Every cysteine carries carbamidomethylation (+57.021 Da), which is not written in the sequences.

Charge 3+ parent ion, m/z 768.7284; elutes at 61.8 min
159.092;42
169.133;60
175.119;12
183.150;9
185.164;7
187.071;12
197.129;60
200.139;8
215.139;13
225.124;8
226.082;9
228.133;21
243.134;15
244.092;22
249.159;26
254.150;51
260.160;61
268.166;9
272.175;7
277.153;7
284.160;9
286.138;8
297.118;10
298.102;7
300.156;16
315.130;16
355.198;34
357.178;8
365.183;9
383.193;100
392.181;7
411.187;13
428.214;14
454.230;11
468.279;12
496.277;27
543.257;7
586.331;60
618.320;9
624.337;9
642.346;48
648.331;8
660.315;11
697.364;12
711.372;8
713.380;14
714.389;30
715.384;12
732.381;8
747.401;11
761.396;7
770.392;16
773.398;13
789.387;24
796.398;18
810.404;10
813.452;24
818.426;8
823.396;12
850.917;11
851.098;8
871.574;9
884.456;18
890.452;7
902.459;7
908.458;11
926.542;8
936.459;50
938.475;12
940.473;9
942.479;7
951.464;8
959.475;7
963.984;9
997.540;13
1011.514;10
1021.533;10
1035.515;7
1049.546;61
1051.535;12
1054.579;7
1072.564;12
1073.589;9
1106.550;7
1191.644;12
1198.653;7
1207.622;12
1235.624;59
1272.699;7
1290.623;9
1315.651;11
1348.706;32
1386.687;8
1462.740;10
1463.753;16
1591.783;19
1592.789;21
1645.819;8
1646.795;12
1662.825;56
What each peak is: 260.160 = y2, 642.346 = y6, 713.380 = y7, 277.153 = b2, 392.181 = b3, 789.387 = b6, 936.459 = b7, 1049.546 = b8, 1235.624 = b9, 618.320 = b9 2+, 1348.706 = b10, 1462.740 = b11, 1591.783 = b12, 796.398 = b12 2+, 1662.825 = b13, 243.134 = y2-NH3, 428.214 = y4-H2O, 624.337 = y6-H2O, 1051.535 = y10-H2O, 1645.819 = b13-NH3, 823.396 = b13-NH3 2+, 249.159 = a2, 761.396 = a6, 908.458 = a7, 1207.622 = a9, 254.150 = PVG internal, 268.166 = APV internal, 286.138 = VGE internal, 297.118 = NEA-H2O internal, 300.156 = GEL internal, 315.130 = NEA internal, 357.178 = LNE internal, 383.193 = PVGE internal, 496.277 = PVGEL internal, 543.257 = WLNE internal, 159.092 = immonium W, 1463.753 = b11 iso1, 1592.789 = b12 iso1
ID: LYDFIHFLWLNEAPVGELQ, probability 99%
PTMs: none
Chemical formula: C112H158N24O29
Mass error: +0.3 ppm
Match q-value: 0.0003
Order not fixed by the main ion series: L1-Y2, F4-H6, P14-E17, L18-Q19

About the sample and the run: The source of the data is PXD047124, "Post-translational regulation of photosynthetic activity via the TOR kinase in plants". Taxonomy: Nicotiana benthamiana. Conditions of this sample: material: leaf; treatment: vehicle (DMSO). Digest: trypsin. MS2 spectra: HCD, acquired on Q Exactive.